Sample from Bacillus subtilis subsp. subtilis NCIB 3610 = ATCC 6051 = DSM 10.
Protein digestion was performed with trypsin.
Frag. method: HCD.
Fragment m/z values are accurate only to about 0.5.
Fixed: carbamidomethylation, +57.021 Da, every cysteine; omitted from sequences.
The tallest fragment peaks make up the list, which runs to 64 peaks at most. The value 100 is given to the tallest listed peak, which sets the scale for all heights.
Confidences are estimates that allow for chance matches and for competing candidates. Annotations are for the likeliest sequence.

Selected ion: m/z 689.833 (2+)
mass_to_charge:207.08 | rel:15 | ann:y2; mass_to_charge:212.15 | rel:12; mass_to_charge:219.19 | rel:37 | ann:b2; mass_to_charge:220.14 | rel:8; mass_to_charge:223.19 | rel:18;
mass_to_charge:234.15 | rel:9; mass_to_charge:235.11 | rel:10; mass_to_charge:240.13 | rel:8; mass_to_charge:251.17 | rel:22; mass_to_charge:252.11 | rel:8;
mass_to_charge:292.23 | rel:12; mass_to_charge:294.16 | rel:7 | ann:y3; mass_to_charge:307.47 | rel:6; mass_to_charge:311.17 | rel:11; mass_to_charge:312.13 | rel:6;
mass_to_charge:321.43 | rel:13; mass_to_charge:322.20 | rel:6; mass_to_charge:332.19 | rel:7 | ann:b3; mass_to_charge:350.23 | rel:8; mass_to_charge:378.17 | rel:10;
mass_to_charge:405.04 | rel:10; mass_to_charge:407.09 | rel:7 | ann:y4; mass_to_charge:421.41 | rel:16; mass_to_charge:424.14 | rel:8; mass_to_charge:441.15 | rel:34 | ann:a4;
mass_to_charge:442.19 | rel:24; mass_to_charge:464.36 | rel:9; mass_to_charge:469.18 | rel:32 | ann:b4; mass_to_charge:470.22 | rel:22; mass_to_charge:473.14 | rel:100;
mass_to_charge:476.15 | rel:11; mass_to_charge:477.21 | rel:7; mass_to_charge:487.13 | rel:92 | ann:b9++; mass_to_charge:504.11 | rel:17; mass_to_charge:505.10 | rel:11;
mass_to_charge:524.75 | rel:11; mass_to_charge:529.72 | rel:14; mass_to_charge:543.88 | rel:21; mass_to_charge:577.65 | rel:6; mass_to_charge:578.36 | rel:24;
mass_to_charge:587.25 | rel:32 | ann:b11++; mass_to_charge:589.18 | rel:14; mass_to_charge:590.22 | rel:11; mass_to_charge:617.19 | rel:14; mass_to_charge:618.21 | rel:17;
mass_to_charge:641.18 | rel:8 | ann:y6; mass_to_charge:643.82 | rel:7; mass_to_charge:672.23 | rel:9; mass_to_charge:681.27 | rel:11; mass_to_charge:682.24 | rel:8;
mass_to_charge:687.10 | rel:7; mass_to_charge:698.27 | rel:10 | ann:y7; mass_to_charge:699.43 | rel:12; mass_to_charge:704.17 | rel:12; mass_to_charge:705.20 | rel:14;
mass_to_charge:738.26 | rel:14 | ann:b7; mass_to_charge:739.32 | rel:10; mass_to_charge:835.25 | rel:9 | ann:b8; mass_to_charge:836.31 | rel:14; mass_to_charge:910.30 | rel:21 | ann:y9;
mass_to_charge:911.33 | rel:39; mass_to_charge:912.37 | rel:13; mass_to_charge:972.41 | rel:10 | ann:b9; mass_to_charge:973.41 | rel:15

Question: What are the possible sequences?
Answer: FALHPDGPHLSMG [confident, 99%]